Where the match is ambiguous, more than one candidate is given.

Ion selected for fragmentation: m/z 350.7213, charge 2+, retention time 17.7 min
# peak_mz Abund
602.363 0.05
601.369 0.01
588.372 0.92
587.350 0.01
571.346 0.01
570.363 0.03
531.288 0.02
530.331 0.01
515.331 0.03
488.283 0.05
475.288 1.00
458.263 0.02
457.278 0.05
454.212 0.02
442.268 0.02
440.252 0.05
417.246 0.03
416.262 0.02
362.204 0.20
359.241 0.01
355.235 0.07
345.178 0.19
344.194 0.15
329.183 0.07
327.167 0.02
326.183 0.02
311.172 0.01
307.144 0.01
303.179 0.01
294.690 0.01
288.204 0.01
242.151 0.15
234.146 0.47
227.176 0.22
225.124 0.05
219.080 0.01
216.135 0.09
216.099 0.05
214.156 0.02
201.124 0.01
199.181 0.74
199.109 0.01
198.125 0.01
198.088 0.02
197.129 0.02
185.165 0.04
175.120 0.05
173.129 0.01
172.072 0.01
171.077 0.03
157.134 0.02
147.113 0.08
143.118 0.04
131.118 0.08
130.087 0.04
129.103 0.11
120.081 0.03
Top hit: VAAVNVK (low, 55%)
Measured neutral mass: 699.428 Da
Peak annotations: y1 (147.113) | y5 (530.331) | y6 (601.369) | b3 (242.151) | y1-H2O (129.103) | y1-NH3 (130.087) | y4-NH3 (442.268) | a2 (143.118) | a3 (214.156)

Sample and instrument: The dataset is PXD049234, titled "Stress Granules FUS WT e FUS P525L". The sample comes from Homo sapiens. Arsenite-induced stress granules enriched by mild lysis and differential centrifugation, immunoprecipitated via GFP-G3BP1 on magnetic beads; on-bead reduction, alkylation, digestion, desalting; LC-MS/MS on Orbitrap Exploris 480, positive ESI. Sample details: material: stress granule immunoprecipitate; genotype: FUS wild type; treatment: anti-GFP pull-down (GFP-G3BP1); stress: sodium arsenite 0.5 mM. Protease used: trypsin. These are HCD spectra acquired on Orbitrap Exploris 480.